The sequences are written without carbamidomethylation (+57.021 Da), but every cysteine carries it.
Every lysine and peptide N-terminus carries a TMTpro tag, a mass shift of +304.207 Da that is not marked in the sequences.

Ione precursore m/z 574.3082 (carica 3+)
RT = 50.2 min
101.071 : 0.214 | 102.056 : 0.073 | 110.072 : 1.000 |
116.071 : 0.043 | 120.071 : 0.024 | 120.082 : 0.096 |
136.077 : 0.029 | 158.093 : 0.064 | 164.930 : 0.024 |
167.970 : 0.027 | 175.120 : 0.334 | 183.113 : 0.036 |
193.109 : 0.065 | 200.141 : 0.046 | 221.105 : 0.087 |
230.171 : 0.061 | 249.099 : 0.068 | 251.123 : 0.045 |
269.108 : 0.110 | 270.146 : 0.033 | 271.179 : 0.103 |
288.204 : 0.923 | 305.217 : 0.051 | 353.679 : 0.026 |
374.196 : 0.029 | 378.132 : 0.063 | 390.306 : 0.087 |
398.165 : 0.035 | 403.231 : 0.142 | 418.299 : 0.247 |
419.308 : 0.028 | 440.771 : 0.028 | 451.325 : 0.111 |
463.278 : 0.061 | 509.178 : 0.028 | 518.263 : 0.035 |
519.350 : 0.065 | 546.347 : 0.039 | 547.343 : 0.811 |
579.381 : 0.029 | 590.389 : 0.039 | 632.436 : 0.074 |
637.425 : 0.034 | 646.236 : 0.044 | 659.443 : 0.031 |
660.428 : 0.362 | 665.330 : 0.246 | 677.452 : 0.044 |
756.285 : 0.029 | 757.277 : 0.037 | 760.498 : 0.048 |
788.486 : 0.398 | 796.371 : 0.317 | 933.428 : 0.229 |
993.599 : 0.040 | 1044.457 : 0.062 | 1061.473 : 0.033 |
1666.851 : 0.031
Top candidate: LEIQHMFDDLR
Estimated confidence: 99%
Could also be: n/a
Intensity explained: 83% | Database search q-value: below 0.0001 | Protein match: Mitogen-activated protein kinase kinase kinase 10 (Map3k10, Q66L42) | Residues whose order the peaks leave open: none
Peak labels:
101.071 → Imm-Q
102.056 → Imm-E
110.072 → Imm-H
120.082 → Imm-F
158.093 → y1-NH3
175.120 → y1
251.123 → y4-NH3++
269.108 → HM internal
271.179 → y2-NH3
288.204 → y2
305.217 → tag ion
378.132 → FDD internal
390.306 → a1
403.231 → y3
418.299 → b1
463.278 → b5++
518.263 → y4
519.350 → a2
547.343 → b2
632.436 → a3
660.428 → b3
665.330 → y5
788.486 → b4
796.371 → y6
933.428 → y7
1044.457 → y8-NH3

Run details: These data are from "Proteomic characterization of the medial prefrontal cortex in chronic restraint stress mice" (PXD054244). Organism(s): Mus musculus. Digestion protease: trypsin. Acquired on Orbitrap Fusion Lumos.